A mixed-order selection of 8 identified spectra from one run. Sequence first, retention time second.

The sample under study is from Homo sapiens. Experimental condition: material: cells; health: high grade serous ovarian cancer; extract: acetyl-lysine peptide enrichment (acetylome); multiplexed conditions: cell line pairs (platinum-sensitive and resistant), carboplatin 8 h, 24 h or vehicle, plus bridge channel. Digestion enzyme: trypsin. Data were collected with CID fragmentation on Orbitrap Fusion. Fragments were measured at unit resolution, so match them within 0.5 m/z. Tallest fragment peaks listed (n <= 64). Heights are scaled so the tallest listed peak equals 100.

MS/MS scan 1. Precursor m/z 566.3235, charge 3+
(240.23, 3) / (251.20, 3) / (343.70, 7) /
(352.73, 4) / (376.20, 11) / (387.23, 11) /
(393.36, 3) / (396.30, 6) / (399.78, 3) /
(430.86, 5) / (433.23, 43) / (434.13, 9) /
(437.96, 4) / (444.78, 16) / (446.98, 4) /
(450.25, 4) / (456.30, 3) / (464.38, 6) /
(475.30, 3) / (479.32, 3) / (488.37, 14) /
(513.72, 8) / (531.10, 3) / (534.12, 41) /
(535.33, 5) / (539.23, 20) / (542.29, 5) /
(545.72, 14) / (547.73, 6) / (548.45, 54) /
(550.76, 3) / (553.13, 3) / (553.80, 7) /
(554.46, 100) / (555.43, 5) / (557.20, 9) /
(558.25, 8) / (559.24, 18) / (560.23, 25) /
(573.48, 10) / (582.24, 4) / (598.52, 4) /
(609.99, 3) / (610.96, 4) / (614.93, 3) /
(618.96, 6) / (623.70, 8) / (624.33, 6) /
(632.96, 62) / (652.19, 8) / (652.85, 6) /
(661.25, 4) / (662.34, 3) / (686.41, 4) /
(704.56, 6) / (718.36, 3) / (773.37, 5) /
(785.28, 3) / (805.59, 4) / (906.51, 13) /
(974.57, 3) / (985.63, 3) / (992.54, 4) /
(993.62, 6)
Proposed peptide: (tmt)-IVEM(ox)STSK(ac)TGK(tmt) - almost certain, 99%
Identified fragments:
(240.23, 3) unknown / (251.20, 3) unknown / (343.70, 7) unknown /
(352.73, 4) unknown / (376.20, 11) y1+ / (387.23, 11) y5-H2O++ /
(393.36, 3) unknown / (396.30, 6) y5++ / (399.78, 3) unknown /
(430.86, 5) unknown / (433.23, 43) y2+ / (434.13, 9) y2+ isotope /
(437.96, 4) unknown / (444.78, 16) b6-H2O++ / (446.98, 4) unknown /
(450.25, 4) unknown / (456.30, 3) unknown / (464.38, 6) unknown /
(475.30, 3) unknown / (479.32, 3) unknown / (488.37, 14) b7-H2O++ /
(513.72, 8) unknown / (531.10, 3) unknown / (534.12, 41) y3+ /
(535.33, 5) unknown / (539.23, 20) unknown / (542.29, 5) unknown /
(545.72, 14) unknown / (547.73, 6) unknown / (548.45, 54) unknown /
(550.76, 3) unknown / (553.13, 3) unknown / (553.80, 7) unknown /
(554.46, 100) unknown / (555.43, 5) unknown / (557.20, 9) unknown /
(558.25, 8) unknown / (559.24, 18) unknown / (560.23, 25) unknown /
(573.48, 10) b8-H2O++ / (582.24, 4) unknown / (598.52, 4) unknown /
(609.99, 3) unknown / (610.96, 4) unknown / (614.93, 3) unknown /
(618.96, 6) unknown / (623.70, 8) b9-H2O++ / (624.33, 6) unknown /
(632.96, 62) b9++ / (652.19, 8) unknown / (652.85, 6) unknown /
(661.25, 4) unknown / (662.34, 3) unknown / (686.41, 4) y4-H2O+ /
(704.56, 6) y4+ / (718.36, 3) b4+ / (773.37, 5) unknown /
(785.28, 3) unknown / (805.59, 4) unknown / (906.51, 13) b6+ /
(974.57, 3) unknown / (985.63, 3) unknown / (992.54, 4) unknown /
(993.62, 6) b7+
Eluted at 41.1 min

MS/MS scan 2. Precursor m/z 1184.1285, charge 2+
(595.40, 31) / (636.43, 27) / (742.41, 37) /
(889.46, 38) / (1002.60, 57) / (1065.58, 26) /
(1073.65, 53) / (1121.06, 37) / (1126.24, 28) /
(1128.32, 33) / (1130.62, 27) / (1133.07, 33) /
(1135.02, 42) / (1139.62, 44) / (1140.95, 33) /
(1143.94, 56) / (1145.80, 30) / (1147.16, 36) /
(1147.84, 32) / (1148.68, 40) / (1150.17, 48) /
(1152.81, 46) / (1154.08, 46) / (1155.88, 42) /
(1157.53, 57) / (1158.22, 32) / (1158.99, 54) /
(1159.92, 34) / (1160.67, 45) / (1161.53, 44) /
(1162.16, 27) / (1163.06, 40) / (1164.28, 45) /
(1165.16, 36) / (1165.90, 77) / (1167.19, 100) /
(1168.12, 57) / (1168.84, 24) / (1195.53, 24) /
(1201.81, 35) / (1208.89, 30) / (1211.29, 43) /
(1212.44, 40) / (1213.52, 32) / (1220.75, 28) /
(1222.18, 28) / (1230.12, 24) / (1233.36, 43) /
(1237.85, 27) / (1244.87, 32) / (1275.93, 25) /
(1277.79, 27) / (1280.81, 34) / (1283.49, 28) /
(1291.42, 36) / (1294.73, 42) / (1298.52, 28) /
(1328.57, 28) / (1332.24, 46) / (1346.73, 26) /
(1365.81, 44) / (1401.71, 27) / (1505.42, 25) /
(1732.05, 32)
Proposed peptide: (tmt)-SMFFFLAQTEQGDIFK(tmt) - almost certain, 99%
Identified fragments:
(595.40, 31) b3+ / (636.43, 27) y3+ / (742.41, 37) b4+ /
(889.46, 38) b5+ / (1002.60, 57) b6+ / (1065.58, 26) y7+ /
(1073.65, 53) b7+ / (1121.06, 37) unknown / (1126.24, 28) unknown /
(1128.32, 33) unknown / (1130.62, 27) unknown / (1133.07, 33) unknown /
(1135.02, 42) unknown / (1139.62, 44) unknown / (1140.95, 33) unknown /
(1143.94, 56) unknown / (1145.80, 30) unknown / (1147.16, 36) unknown /
(1147.84, 32) unknown / (1148.68, 40) unknown / (1150.17, 48) unknown /
(1152.81, 46) unknown / (1154.08, 46) unknown / (1155.88, 42) unknown /
(1157.53, 57) unknown / (1158.22, 32) unknown / (1158.99, 54) unknown /
(1159.92, 34) unknown / (1160.67, 45) unknown / (1161.53, 44) unknown /
(1162.16, 27) unknown / (1163.06, 40) unknown / (1164.28, 45) unknown /
(1165.16, 36) unknown / (1165.90, 77) unknown / (1167.19, 100) unknown /
(1168.12, 57) unknown / (1168.84, 24) unknown / (1195.53, 24) unknown /
(1201.81, 35) b8+ / (1208.89, 30) unknown / (1211.29, 43) unknown /
(1212.44, 40) unknown / (1213.52, 32) unknown / (1220.75, 28) unknown /
(1222.18, 28) unknown / (1230.12, 24) unknown / (1233.36, 43) unknown /
(1237.85, 27) unknown / (1244.87, 32) unknown / (1275.93, 25) unknown /
(1277.79, 27) y9-NH3+ / (1280.81, 34) unknown / (1283.49, 28) unknown /
(1291.42, 36) unknown / (1294.73, 42) y9+ / (1298.52, 28) unknown /
(1328.57, 28) unknown / (1332.24, 46) unknown / (1346.73, 26) unknown /
(1365.81, 44) y10+ / (1401.71, 27) unknown / (1505.42, 25) unknown /
(1732.05, 32) b13+
Eluted at 171.2 min

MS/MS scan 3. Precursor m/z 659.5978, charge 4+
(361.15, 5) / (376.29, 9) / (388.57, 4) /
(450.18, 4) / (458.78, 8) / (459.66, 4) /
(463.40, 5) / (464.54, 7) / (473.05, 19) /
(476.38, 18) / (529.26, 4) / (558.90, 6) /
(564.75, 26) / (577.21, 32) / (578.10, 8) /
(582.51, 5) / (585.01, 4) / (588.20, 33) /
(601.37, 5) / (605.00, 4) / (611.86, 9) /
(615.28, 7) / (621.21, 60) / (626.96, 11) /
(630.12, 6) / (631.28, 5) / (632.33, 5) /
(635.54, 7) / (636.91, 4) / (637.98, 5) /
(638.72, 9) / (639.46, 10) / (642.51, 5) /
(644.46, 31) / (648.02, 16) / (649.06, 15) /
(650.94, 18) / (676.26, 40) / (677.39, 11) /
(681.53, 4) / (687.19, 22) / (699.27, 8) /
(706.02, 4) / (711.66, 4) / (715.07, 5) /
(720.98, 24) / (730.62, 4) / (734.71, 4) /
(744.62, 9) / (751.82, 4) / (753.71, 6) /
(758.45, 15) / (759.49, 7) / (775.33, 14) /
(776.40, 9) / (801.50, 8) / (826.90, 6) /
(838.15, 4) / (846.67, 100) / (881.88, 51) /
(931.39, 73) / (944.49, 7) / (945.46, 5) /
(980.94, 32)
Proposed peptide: (tmt)-SIVDNWPENHVK(ac)AVVVTDGER - almost certain, 99%
Identified fragments:
(361.15, 5) y3+ / (376.29, 9) unknown / (388.57, 4) unknown /
(450.18, 4) unknown / (458.78, 8) unknown / (459.66, 4) unknown /
(463.40, 5) unknown / (464.54, 7) unknown / (473.05, 19) unknown /
(476.38, 18) y4+ / (529.26, 4) b3+ / (558.90, 6) unknown /
(564.75, 26) y15+++ or b12+++ / (577.21, 32) y5+ / (578.10, 8) y5+ isotope /
(582.51, 5) unknown / (585.01, 4) unknown / (588.20, 33) b13+++ /
(601.37, 5) unknown / (605.00, 4) unknown / (611.86, 9) unknown /
(615.28, 7) unknown / (621.21, 60) b14+++ / (626.96, 11) y16+++ /
(630.12, 6) unknown / (631.28, 5) unknown / (632.33, 5) unknown /
(635.54, 7) unknown / (636.91, 4) unknown / (637.98, 5) unknown /
(638.72, 9) unknown / (639.46, 10) unknown / (642.51, 5) unknown /
(644.46, 31) b4+ / (648.02, 16) unknown / (649.06, 15) unknown /
(650.94, 18) unknown / (676.26, 40) y6+ / (677.39, 11) y6+ isotope /
(681.53, 4) unknown / (687.19, 22) b16+++ / (699.27, 8) unknown /
(706.02, 4) unknown / (711.66, 4) unknown / (715.07, 5) unknown /
(720.98, 24) b17+++ / (730.62, 4) unknown / (734.71, 4) unknown /
(744.62, 9) unknown / (751.82, 4) unknown / (753.71, 6) unknown /
(758.45, 15) b5+ / (759.49, 7) b5+ isotope / (775.33, 14) y7+ /
(776.40, 9) unknown / (801.50, 8) unknown / (826.90, 6) unknown /
(838.15, 4) unknown / (846.67, 100) y15++ / (881.88, 51) b13++ /
(931.39, 73) b14++ / (944.49, 7) b6+ / (945.46, 5) unknown /
(980.94, 32) b15++
Eluted at 90.9 min

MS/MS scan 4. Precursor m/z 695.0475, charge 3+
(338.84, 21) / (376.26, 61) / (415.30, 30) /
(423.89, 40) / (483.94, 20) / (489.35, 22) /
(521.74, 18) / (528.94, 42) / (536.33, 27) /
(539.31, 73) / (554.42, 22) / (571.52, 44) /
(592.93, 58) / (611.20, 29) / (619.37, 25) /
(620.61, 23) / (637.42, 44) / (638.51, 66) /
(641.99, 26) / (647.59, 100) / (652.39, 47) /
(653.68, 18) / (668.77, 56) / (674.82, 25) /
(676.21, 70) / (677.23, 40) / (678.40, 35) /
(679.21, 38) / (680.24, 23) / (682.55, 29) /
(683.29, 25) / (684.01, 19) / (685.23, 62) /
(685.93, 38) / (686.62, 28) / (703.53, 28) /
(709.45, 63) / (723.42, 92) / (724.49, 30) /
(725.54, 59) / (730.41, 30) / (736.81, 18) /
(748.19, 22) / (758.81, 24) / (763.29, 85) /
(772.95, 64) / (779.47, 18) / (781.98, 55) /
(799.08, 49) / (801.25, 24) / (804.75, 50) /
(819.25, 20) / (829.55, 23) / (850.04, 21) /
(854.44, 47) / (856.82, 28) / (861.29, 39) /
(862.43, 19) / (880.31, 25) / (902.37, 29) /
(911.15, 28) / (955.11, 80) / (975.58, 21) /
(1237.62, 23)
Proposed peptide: (tmt)-DIFQEIFDK(ac)HYK(tmt) - almost certain, 99%
Identified fragments:
(338.84, 21) y3++ / (376.26, 61) y1+ / (415.30, 30) unknown /
(423.89, 40) y4++ / (483.94, 20) unknown / (489.35, 22) unknown /
(521.74, 18) unknown / (528.94, 42) unknown / (536.33, 27) unknown /
(539.31, 73) y2+ / (554.42, 22) unknown / (571.52, 44) unknown /
(592.93, 58) unknown / (611.20, 29) y7++ / (619.37, 25) b8++ /
(620.61, 23) unknown / (637.42, 44) unknown / (638.51, 66) unknown /
(641.99, 26) unknown / (647.59, 100) unknown / (652.39, 47) unknown /
(653.68, 18) unknown / (668.77, 56) unknown / (674.82, 25) unknown /
(676.21, 70) y3+ or y8++ / (677.23, 40) unknown / (678.40, 35) unknown /
(679.21, 38) unknown / (680.24, 23) unknown / (682.55, 29) unknown /
(683.29, 25) unknown / (684.01, 19) unknown / (685.23, 62) unknown /
(685.93, 38) unknown / (686.62, 28) unknown / (703.53, 28) unknown /
(709.45, 63) unknown / (723.42, 92) unknown / (724.49, 30) unknown /
(725.54, 59) unknown / (730.41, 30) unknown / (736.81, 18) unknown /
(748.19, 22) unknown / (758.81, 24) unknown / (763.29, 85) unknown /
(772.95, 64) b10++ / (779.47, 18) unknown / (781.98, 55) unknown /
(799.08, 49) unknown / (801.25, 24) unknown / (804.75, 50) unknown /
(819.25, 20) unknown / (829.55, 23) unknown / (850.04, 21) unknown /
(854.44, 47) b11++ / (856.82, 28) unknown / (861.29, 39) unknown /
(862.43, 19) unknown / (880.31, 25) unknown / (902.37, 29) unknown /
(911.15, 28) unknown / (955.11, 80) unknown / (975.58, 21) b6+ /
(1237.62, 23) b8+
Eluted at 129.7 min

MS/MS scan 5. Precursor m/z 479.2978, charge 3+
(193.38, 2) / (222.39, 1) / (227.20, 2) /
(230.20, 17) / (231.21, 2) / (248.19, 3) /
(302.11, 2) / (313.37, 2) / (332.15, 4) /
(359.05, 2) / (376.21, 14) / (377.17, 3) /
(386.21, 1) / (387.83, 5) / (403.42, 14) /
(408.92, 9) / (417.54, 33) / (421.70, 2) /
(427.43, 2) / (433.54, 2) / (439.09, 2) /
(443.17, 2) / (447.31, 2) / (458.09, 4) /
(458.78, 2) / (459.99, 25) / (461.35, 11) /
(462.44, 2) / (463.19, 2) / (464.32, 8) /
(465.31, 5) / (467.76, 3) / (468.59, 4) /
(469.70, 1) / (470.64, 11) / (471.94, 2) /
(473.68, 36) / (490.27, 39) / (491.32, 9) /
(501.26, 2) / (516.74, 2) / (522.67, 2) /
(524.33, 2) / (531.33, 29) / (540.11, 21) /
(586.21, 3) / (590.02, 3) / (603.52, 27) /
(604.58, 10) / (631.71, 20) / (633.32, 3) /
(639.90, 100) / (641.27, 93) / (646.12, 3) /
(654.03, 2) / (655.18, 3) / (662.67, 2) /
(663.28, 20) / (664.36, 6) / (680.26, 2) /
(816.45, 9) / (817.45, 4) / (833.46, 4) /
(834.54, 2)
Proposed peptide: (tmt)-RGYGK(ac)INK(tmt) - almost certain, 99%
Identified fragments:
(193.38, 2) unknown / (222.39, 1) unknown / (227.20, 2) unknown /
(230.20, 17) unknown / (231.21, 2) unknown / (248.19, 3) unknown /
(302.11, 2) unknown / (313.37, 2) unknown / (332.15, 4) unknown /
(359.05, 2) unknown / (376.21, 14) y1+ / (377.17, 3) y1+ isotope /
(386.21, 1) unknown / (387.83, 5) unknown / (403.42, 14) unknown /
(408.92, 9) unknown / (417.54, 33) b5++ / (421.70, 2) unknown /
(427.43, 2) unknown / (433.54, 2) unknown / (439.09, 2) unknown /
(443.17, 2) unknown / (447.31, 2) unknown / (458.09, 4) unknown /
(458.78, 2) unknown / (459.99, 25) unknown / (461.35, 11) unknown /
(462.44, 2) unknown / (463.19, 2) unknown / (464.32, 8) unknown /
(465.31, 5) unknown / (467.76, 3) unknown / (468.59, 4) unknown /
(469.70, 1) unknown / (470.64, 11) unknown / (471.94, 2) unknown /
(473.68, 36) unknown / (490.27, 39) y2+ / (491.32, 9) y2+ isotope /
(501.26, 2) unknown / (516.74, 2) unknown / (522.67, 2) unknown /
(524.33, 2) unknown / (531.33, 29) unknown / (540.11, 21) unknown /
(586.21, 3) unknown / (590.02, 3) unknown / (603.52, 27) y3+ /
(604.58, 10) y3+ isotope / (631.71, 20) unknown / (633.32, 3) unknown /
(639.90, 100) unknown / (641.27, 93) unknown / (646.12, 3) unknown /
(654.03, 2) unknown / (655.18, 3) unknown / (662.67, 2) unknown /
(663.28, 20) b4+ / (664.36, 6) b4+ isotope / (680.26, 2) unknown /
(816.45, 9) b5-NH3+ / (817.45, 4) b5-NH3+ isotope / (833.46, 4) b5+ /
(834.54, 2) b5+ isotope
Eluted at 22.9 min

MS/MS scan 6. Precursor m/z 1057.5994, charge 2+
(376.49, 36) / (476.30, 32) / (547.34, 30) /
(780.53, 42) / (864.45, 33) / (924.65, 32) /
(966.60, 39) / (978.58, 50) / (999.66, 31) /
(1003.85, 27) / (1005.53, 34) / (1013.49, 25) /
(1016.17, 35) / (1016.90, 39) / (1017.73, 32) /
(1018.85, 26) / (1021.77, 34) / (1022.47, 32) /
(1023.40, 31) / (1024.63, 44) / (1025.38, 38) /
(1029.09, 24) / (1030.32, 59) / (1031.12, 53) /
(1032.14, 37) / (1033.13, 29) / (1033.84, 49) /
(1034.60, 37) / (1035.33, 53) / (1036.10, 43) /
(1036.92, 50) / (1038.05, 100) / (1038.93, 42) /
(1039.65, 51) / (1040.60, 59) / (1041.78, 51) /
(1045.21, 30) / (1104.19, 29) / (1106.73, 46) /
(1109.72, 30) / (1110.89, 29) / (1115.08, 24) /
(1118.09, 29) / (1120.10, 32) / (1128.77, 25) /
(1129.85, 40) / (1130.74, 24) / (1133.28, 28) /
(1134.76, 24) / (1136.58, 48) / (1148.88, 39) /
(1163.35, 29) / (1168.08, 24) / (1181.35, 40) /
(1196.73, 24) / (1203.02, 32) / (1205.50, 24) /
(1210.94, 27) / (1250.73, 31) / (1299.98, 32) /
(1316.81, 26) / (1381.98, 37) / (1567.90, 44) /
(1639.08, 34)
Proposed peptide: (tmt)-FVAWMNGLSVYQIK(tmt) - almost certain, 99%
Identified fragments:
(376.49, 36) y1+ / (476.30, 32) b2+ / (547.34, 30) b3+ /
(780.53, 42) y4+ / (864.45, 33) b5+ / (924.65, 32) unknown /
(966.60, 39) y6+ / (978.58, 50) b6+ / (999.66, 31) unknown /
(1003.85, 27) unknown / (1005.53, 34) unknown / (1013.49, 25) unknown /
(1016.17, 35) unknown / (1016.90, 39) unknown / (1017.73, 32) unknown /
(1018.85, 26) unknown / (1021.77, 34) unknown / (1022.47, 32) unknown /
(1023.40, 31) unknown / (1024.63, 44) unknown / (1025.38, 38) unknown /
(1029.09, 24) unknown / (1030.32, 59) unknown / (1031.12, 53) unknown /
(1032.14, 37) unknown / (1033.13, 29) unknown / (1033.84, 49) unknown /
(1034.60, 37) unknown / (1035.33, 53) unknown / (1036.10, 43) unknown /
(1036.92, 50) unknown / (1038.05, 100) unknown / (1038.93, 42) unknown /
(1039.65, 51) unknown / (1040.60, 59) unknown / (1041.78, 51) unknown /
(1045.21, 30) unknown / (1104.19, 29) unknown / (1106.73, 46) unknown /
(1109.72, 30) unknown / (1110.89, 29) unknown / (1115.08, 24) unknown /
(1118.09, 29) unknown / (1120.10, 32) unknown / (1128.77, 25) unknown /
(1129.85, 40) unknown / (1130.74, 24) unknown / (1133.28, 28) unknown /
(1134.76, 24) unknown / (1136.58, 48) y8+ / (1148.88, 39) unknown /
(1163.35, 29) unknown / (1168.08, 24) unknown / (1181.35, 40) unknown /
(1196.73, 24) unknown / (1203.02, 32) unknown / (1205.50, 24) unknown /
(1210.94, 27) unknown / (1250.73, 31) y9+ / (1299.98, 32) unknown /
(1316.81, 26) b10-H2O+ / (1381.98, 37) y10+ / (1567.90, 44) y11+ /
(1639.08, 34) y12+
Eluted at 155.1 min

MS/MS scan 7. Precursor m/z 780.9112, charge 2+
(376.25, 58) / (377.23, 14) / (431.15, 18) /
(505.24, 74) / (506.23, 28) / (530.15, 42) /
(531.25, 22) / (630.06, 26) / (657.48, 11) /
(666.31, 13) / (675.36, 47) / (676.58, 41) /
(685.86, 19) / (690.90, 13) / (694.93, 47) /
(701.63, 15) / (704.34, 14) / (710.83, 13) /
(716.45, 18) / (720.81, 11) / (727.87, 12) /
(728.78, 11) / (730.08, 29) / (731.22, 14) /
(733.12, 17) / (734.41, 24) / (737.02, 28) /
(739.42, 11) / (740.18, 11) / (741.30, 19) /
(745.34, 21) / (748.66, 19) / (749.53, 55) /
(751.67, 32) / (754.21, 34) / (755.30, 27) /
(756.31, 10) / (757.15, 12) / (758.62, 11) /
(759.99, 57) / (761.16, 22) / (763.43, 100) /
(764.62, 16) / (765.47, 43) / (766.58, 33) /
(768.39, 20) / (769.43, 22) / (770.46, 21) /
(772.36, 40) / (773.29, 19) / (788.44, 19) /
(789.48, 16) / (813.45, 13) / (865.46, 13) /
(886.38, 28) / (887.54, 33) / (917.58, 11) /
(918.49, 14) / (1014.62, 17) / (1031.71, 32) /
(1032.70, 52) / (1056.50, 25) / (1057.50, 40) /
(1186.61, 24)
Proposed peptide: (ac)-MEQVNELK(ac)EK(tmt) - almost certain, 99%
Identified fragments:
(376.25, 58) y1+ / (377.23, 14) y1+ isotope / (431.15, 18) b3+ /
(505.24, 74) y2+ / (506.23, 28) y2+ isotope / (530.15, 42) b4+ /
(531.25, 22) unknown / (630.06, 26) y8++ / (657.48, 11) unknown /
(666.31, 13) unknown / (675.36, 47) y3+ / (676.58, 41) unknown /
(685.86, 19) unknown / (690.90, 13) unknown / (694.93, 47) unknown /
(701.63, 15) unknown / (704.34, 14) unknown / (710.83, 13) unknown /
(716.45, 18) unknown / (720.81, 11) unknown / (727.87, 12) unknown /
(728.78, 11) unknown / (730.08, 29) unknown / (731.22, 14) unknown /
(733.12, 17) unknown / (734.41, 24) unknown / (737.02, 28) unknown /
(739.42, 11) unknown / (740.18, 11) unknown / (741.30, 19) unknown /
(745.34, 21) a6+ / (748.66, 19) unknown / (749.53, 55) unknown /
(751.67, 32) unknown / (754.21, 34) unknown / (755.30, 27) unknown /
(756.31, 10) unknown / (757.15, 12) unknown / (758.62, 11) unknown /
(759.99, 57) unknown / (761.16, 22) unknown / (763.43, 100) unknown /
(764.62, 16) unknown / (765.47, 43) unknown / (766.58, 33) unknown /
(768.39, 20) unknown / (769.43, 22) unknown / (770.46, 21) unknown /
(772.36, 40) prec-H2O++ / (773.29, 19) unknown / (788.44, 19) y4+ /
(789.48, 16) unknown / (813.45, 13) unknown / (865.46, 13) unknown /
(886.38, 28) b7+ / (887.54, 33) unknown / (917.58, 11) y5+ /
(918.49, 14) unknown / (1014.62, 17) unknown / (1031.71, 32) y6+ /
(1032.70, 52) unknown / (1056.50, 25) b8+ / (1057.50, 40) unknown /
(1186.61, 24) unknown
Eluted at 79.3 min

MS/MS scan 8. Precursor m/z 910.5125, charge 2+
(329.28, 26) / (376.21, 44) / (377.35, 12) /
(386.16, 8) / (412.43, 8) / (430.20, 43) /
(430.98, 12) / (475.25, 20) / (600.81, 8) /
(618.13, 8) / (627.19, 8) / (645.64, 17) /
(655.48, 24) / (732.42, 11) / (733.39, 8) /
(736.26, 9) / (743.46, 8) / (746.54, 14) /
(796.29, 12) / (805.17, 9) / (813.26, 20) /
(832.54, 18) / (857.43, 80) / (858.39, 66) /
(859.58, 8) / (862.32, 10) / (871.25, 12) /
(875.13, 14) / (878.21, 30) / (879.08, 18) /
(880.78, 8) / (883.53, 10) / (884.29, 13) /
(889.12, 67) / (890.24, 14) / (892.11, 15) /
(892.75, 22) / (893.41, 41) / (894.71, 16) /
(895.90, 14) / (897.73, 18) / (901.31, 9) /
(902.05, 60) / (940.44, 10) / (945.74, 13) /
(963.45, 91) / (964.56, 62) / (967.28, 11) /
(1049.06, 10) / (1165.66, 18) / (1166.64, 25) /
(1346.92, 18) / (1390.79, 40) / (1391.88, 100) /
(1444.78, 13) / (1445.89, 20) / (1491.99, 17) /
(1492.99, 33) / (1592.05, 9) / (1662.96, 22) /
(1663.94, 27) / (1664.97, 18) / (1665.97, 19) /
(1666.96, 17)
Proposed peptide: (tmt)-VTPQSDGSSSK(ac)VK(tmt) - almost certain, 99%
Identified fragments:
(329.28, 26) b1+ / (376.21, 44) y1+ / (377.35, 12) y1+ isotope /
(386.16, 8) unknown / (412.43, 8) b2-H2O+ / (430.20, 43) b2+ /
(430.98, 12) unknown / (475.25, 20) y2+ / (600.81, 8) unknown /
(618.13, 8) unknown / (627.19, 8) unknown / (645.64, 17) y3+ /
(655.48, 24) b4+ / (732.42, 11) y4+ / (733.39, 8) unknown /
(736.26, 9) unknown / (743.46, 8) unknown / (746.54, 14) y12++ /
(796.29, 12) unknown / (805.17, 9) unknown / (813.26, 20) unknown /
(832.54, 18) unknown / (857.43, 80) b6+ / (858.39, 66) unknown /
(859.58, 8) unknown / (862.32, 10) unknown / (871.25, 12) unknown /
(875.13, 14) unknown / (878.21, 30) unknown / (879.08, 18) unknown /
(880.78, 8) unknown / (883.53, 10) unknown / (884.29, 13) unknown /
(889.12, 67) unknown / (890.24, 14) unknown / (892.11, 15) unknown /
(892.75, 22) unknown / (893.41, 41) unknown / (894.71, 16) unknown /
(895.90, 14) unknown / (897.73, 18) unknown / (901.31, 9) prec-H2O++ /
(902.05, 60) unknown / (940.44, 10) unknown / (945.74, 13) unknown /
(963.45, 91) y7+ / (964.56, 62) y7+ isotope / (967.28, 11) unknown /
(1049.06, 10) unknown / (1165.66, 18) y9+ / (1166.64, 25) unknown /
(1346.92, 18) unknown / (1390.79, 40) y11+ / (1391.88, 100) unknown /
(1444.78, 13) b12+ / (1445.89, 20) unknown / (1491.99, 17) y12+ /
(1492.99, 33) unknown / (1592.05, 9) unknown / (1662.96, 22) unknown /
(1663.94, 27) unknown / (1664.97, 18) unknown / (1665.97, 19) unknown /
(1666.96, 17) unknown
Eluted at 32.9 min